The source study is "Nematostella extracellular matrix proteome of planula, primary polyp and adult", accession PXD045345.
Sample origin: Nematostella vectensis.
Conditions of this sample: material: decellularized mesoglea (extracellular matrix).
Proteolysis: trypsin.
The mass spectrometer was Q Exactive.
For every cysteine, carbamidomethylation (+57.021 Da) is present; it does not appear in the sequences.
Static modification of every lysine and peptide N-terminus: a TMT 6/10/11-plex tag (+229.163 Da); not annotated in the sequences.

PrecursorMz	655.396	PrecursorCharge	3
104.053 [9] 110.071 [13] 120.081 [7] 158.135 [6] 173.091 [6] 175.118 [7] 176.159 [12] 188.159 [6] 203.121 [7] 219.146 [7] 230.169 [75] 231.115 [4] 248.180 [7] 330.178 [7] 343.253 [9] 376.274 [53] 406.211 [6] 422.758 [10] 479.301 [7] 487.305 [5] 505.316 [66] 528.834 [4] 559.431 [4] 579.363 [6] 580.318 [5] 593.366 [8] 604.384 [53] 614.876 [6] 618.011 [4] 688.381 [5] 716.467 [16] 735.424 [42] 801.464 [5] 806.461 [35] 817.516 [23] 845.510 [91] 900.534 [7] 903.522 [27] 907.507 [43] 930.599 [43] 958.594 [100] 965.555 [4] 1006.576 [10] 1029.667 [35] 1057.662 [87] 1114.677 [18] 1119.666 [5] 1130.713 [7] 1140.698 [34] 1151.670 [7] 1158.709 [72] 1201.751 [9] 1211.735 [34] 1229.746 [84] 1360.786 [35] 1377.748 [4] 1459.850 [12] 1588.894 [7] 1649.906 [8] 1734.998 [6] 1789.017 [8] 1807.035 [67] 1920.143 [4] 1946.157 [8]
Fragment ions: 104.053 is M immonium, 173.091 is internal TA, 203.121 is internal MV-CO, 230.169 is cleaved tag, 231.115 is internal MV, 376.274 is y1, 487.305 is y2-H2O, 505.316 is y2, 559.431 is a1, 604.384 is y3, 716.467 is b2, 735.424 is y4, 806.461 is y5, 817.516 is a3, 845.510 is b3, 907.507 is y6, 930.599 is a4, 958.594 is b4, 1006.576 is y7, 1029.667 is a5, 1057.662 is b5, 1119.666 is y8, 1130.713 is a6, 1140.698 is b6-H2O, 1158.709 is b6, 1201.751 is a7, 1211.735 is b7-H2O, 1229.746 is b7, 1360.786 is b8, 1377.748 is y10, 1459.850 is b9, 1588.894 is b10
Interpretation: KEELVTAMVEK
Posterior probability: 0.99
Elemental formula: C79[13C]12H157N16[15N]3O25S
Backbone bonds with an ion: 10 of 10
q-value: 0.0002
Protein's organism: Nematostella vectensis
Observed mass: 1963.166 Da
Order not fixed by the main ion series: none